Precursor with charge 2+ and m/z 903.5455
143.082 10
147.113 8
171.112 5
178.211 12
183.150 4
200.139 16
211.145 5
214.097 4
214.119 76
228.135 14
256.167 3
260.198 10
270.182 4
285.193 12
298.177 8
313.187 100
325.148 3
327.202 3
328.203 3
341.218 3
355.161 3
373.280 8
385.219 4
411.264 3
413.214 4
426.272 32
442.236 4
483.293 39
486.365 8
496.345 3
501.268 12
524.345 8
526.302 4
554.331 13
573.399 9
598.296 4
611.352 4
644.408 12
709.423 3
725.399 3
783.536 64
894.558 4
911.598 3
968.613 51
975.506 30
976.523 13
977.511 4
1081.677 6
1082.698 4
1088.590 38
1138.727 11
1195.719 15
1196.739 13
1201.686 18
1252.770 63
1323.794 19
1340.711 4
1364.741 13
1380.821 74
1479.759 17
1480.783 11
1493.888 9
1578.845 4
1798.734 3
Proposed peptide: (+43.01)-VAVLGAGGGIGQPLSLLLK [90%]
PTMs: carbamylation on the N-terminus
Formula: C82H144N22O23
Precursor mass error: -0.6 ppm
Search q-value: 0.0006
Source protein: Malate dehydrogenase (LOC113495992, A0A7E5VRR1)
Location: 31-49
Taxon: Trichoplusia ni
Precursor neutral mass: 1805.076 Da
Fragment annotation: y(1) = 147.113, y(2) = 260.198, y(3) = 373.280, y(4) = 486.365, y(5) = 573.399, y(7) = 783.536, y(8) = 911.598, y(9) = 968.613, y(11) = 1138.727, y(13) = 1252.770, y(14) = 1323.794, y(15) = 1380.821, y(16) = 1493.888, b(1) = 143.082, b(2) = 214.119, b(3) = 313.187, b(4) = 426.272, b(5) = 483.293, b(6) = 554.331, b(7) = 611.352, b(9) = 725.399, a(3) = 285.193, int. AV = 171.112, int. PL-CO = 183.150, int. PL = 211.145, int. GGI = 228.135, int. VLG = 270.182, int. PLS = 298.177, int. AVLG = 341.218, int. PLSLL = 524.345

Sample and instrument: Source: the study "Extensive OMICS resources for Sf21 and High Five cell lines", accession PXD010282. Species listed for the study: Spodoptera frugiperda and Trichoplusia ni. Recorded for this sample: strain: High Five; material: cells; extract: tryptic peptides, high pH reversed-phase prefractionated; method: MaxQuant Andromeda peak list, HCD FTMS. Peptides were generated by digestion with trypsin. Fragments with a clear isotope pattern were recalculated as singly charged ions.